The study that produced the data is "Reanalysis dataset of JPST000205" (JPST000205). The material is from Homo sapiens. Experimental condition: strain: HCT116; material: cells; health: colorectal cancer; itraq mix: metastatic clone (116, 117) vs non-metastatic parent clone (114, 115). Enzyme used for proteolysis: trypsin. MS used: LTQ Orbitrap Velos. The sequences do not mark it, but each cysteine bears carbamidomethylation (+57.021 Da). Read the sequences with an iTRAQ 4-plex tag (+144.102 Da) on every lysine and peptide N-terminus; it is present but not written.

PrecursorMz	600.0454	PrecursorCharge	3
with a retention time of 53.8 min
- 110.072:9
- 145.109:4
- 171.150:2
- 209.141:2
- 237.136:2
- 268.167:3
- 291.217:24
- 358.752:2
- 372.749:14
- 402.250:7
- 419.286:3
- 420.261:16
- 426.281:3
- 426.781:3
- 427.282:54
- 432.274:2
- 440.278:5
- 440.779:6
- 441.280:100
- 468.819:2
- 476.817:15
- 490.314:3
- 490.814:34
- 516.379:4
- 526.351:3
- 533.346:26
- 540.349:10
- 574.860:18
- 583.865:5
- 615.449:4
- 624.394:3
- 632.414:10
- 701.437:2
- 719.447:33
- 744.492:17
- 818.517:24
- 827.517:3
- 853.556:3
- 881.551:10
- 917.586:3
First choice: VKVEHVVSVLEK [99%]
Mods: only the fixed ones | Error: +3.0 ppm | Intensity explained: 78% | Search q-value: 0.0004 | Source protein: UDP-glucose:glycoprotein glucosyltransferase 1 (UGGT1, Q9NYU2) | Location: 584-595 | Protein's organism: Homo sapiens | Order taken from the database: V1-K2
Peak annotations: 110.072 is H immonium, 145.109 is tag ion, 209.141 is internal-HV-CO, 237.136 is internal-HV, 291.217 is y1, 372.749 is b4++, 402.250 is y2-H2O, 420.261 is y2, 432.274 is b5-H2O++, 441.280 is b5++, 490.814 is b6++, 516.379 is b2, 533.346 is y3, 540.349 is b7++, 574.860 is b8-H2O++, 583.865 is b8++, 615.449 is b3, 624.394 is b9-H2O++, 632.414 is y4, 701.437 is y5-H2O, 719.447 is y5, 744.492 is b4, 818.517 is y6, 853.556 is a5, 881.551 is b5, 917.586 is y7